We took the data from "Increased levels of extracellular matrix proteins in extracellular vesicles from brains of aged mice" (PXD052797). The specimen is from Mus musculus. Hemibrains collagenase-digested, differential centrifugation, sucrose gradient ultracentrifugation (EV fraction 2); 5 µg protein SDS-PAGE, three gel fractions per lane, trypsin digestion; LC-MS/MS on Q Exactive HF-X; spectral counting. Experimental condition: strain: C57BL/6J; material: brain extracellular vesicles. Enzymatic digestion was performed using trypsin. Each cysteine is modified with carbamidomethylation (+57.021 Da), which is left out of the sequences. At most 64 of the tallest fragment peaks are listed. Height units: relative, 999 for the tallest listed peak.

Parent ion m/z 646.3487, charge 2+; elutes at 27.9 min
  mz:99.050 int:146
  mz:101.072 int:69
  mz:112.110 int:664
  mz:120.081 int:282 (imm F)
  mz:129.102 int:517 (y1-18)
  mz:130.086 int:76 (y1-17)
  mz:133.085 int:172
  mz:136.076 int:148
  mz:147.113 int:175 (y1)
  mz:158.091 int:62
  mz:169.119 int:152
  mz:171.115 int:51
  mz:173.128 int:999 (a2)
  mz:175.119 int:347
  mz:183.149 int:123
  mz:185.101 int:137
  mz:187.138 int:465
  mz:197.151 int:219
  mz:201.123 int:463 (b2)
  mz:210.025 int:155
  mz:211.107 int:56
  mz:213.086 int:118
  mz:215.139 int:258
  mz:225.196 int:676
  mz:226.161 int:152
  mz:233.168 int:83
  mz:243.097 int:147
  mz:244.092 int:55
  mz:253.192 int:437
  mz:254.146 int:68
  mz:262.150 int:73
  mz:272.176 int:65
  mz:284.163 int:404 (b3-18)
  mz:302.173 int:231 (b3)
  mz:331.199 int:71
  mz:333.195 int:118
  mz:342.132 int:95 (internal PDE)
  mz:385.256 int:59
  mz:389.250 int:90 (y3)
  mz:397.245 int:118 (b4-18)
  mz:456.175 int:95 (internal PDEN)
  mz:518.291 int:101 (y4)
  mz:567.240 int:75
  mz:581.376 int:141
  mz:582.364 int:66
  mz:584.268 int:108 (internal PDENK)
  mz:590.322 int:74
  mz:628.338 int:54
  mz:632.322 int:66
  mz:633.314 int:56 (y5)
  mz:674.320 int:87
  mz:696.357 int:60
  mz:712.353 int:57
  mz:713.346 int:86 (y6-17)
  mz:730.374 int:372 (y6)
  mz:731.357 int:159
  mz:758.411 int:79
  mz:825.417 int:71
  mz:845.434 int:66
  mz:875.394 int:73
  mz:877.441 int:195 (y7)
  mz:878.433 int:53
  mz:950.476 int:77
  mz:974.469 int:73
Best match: SITLFPDENKK (confidence 99%)
Calculated monoisotopic mass: 1290.6820 Da | Mass error: +0.7 ppm | Backbone bonds with an ion: 8 of 10 | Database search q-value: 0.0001 | From protein: Ryanodine receptor 2 (Ryr2, E9Q401) | Location: 1736-1746 | Taxon: Mus musculus